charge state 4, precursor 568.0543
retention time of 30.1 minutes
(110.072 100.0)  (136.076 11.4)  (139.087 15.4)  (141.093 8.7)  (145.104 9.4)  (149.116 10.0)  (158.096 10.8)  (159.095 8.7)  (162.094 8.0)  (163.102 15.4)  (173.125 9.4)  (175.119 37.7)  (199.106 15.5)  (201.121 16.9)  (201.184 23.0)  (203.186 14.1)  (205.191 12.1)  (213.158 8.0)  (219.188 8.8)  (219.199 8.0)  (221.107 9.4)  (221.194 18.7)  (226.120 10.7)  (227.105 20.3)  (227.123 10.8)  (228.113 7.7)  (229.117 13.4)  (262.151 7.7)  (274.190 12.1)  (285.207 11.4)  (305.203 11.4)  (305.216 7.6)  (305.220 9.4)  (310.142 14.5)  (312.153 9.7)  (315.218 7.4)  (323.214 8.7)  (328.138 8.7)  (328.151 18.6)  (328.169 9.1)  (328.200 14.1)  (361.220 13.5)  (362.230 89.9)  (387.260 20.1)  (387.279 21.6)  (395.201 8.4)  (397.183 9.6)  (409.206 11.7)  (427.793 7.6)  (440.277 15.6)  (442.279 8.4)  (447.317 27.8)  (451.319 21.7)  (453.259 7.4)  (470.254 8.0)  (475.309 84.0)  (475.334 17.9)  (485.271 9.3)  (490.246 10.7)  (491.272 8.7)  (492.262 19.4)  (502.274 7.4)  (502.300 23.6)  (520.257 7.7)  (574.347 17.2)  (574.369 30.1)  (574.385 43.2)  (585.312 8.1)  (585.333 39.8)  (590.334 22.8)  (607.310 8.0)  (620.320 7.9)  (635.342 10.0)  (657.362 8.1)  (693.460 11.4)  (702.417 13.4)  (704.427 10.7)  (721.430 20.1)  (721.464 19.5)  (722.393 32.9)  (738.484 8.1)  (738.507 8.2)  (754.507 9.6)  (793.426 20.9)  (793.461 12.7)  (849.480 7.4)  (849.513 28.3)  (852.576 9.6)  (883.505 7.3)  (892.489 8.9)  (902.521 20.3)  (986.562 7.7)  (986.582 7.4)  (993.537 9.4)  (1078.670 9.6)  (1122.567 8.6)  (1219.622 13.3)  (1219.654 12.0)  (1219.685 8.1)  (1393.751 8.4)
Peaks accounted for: 175.119 [y1 +R], 274.190 [y2 +V], 387.279 [y3 +L], 502.300 [y4 +D], 362.230 [b1 +(itraq8)-G], 475.309 [b2 +I], 574.385 [b3 +V], 721.464 [b4 +F], 849.513 [b5 +Q], 986.582 [b6 +H], 657.362 [b9++ +PET], 485.271 [y4-NH3], 585.333 [y5-CH4SO], 722.393 [y6-CH4SO], 447.317 [a2], 693.460 [a4], 310.142 [internal-PET-H2O], 328.151 [internal-PET], 110.072 [H immonium]
Top candidate: (itraq8)-GIVFQHPETVAHM(ox)DLVR (0.99)
Mods: an iTRAQ 8-plex tag on the N-terminus and oxidation on M13
Molecular formula: C94[13C]7H161N28[15N]O28S
Calculated mass: 2268.1992 Da
Mass error: -4.9 ppm
Matched intensity: 40%
Bonds covered: 11 of 16
From protein: Laminin subunit alpha 2 (LAMA2, A0ABI7XR20)
Location: 1318-1334
Organism: Felis catus
Precursor neutral mass: 2268.188 Da

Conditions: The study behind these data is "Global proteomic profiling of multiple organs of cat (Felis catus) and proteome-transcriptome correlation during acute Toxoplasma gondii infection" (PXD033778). The sample material stems from Felis catus. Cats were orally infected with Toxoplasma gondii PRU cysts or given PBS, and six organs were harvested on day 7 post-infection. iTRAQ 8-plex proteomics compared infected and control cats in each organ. Sample conditions: time: 7 days post-infection. Digestion: trypsin. Spectra were acquired on TripleTOF 5600.